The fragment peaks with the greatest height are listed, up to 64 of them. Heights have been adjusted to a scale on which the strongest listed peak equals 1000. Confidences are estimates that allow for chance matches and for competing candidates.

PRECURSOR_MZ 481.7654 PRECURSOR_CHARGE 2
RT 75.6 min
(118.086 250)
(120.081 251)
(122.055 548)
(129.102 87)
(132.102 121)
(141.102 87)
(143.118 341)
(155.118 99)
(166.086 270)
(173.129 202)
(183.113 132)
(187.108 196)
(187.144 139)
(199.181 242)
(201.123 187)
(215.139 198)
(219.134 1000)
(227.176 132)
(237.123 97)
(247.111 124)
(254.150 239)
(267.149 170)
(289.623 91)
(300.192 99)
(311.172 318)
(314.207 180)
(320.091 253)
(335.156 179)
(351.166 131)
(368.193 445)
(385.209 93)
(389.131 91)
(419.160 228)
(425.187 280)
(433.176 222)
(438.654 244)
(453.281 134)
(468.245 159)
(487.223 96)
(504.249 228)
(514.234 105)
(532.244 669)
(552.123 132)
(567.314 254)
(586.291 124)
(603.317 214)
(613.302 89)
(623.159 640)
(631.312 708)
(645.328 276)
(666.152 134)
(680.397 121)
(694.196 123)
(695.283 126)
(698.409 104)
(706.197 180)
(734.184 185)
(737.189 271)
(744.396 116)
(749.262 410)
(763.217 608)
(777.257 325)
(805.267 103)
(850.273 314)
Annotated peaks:
ion	m/z
y1 +V	118.086
y2 +T	219.134
b2 +VM[Oxidation]	247.111
b4 +GD	419.160
b5 +L	532.244
b6 +V	631.312
b7 +L	744.396
y2-H2O	201.123
y3-H2O	314.207
y7-H2O	698.409
b2-CH4SO	183.113
b5-CH4SO	468.245
b5-H2O	514.234
b6-CH4SO	567.314
b6-H2O	613.302
b7-CH4SO	680.397
a5	504.249
a6	603.317
int. M[Oxidation]GD	320.091
int. GDLV	385.209
int. M[Oxidation]GDL	433.176
Suggested sequence: VM[Oxidation]GDLVLTV, probability 0.99
PTMs: oxidation on M2; Elemental formula: C42H75N9O14S; Monoisotopic mass: 961.5154 Da; Intensity explained: 36%; Backbone bonds with an ion: 6 of 8; Source protein: TYRO protein tyrosine kinase-binding protein (TYROBP, O43914); Taxon: Homo sapiens

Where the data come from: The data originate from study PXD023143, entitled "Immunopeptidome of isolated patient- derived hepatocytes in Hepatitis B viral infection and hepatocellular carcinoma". Sample source (organism): Homo sapiens. Conditions of this sample: extract: HLA-I bound peptides (immunoprecipitation). Peptides analyzed as is, no protease digest. Instrument and fragmentation method: Orbitrap Fusion Lumos, HCD.